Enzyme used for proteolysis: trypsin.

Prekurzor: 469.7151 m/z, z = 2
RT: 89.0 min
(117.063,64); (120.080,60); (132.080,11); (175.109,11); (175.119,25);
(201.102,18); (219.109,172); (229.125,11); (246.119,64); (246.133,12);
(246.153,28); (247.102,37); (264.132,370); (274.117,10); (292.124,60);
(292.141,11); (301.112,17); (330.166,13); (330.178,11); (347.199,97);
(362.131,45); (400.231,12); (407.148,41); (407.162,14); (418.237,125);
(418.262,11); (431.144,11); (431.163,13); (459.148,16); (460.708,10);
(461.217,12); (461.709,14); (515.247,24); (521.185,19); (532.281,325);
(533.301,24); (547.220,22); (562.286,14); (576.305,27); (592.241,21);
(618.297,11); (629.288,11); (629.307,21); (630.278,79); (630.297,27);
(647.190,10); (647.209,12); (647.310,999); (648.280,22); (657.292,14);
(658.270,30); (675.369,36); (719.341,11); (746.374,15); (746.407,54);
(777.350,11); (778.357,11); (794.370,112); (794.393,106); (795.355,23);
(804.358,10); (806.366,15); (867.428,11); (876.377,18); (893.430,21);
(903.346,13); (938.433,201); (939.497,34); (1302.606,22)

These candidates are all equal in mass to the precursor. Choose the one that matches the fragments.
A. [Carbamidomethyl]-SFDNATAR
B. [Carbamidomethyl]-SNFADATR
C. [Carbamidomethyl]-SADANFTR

The answer is A. Matched b and y ion counts: 10 for A, 4 for B and 2 for C.

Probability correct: 0.85
Peak labels: a1 at 117.063; imm F at 120.080; y1 at 175.119; y2-NH3 at 229.125; y2 at 246.153; a2 at 264.132; b2-H2O at 274.117; b2 at 292.124; internal DNA at 301.112; y3-NH3 at 330.178; y3 at 347.199; y4-H2O at 400.231; b3 at 407.162; y4 at 418.237; precursor-H2O 2+ at 460.708; y5-NH3 at 515.247; b4 at 521.185; y5 at 532.281; b5 at 592.241; y6-H2O at 629.307; y6-NH3 at 630.278; y6 at 647.310; y7-NH3 at 777.350; y7-NH3 13C at 778.357; y7 at 794.370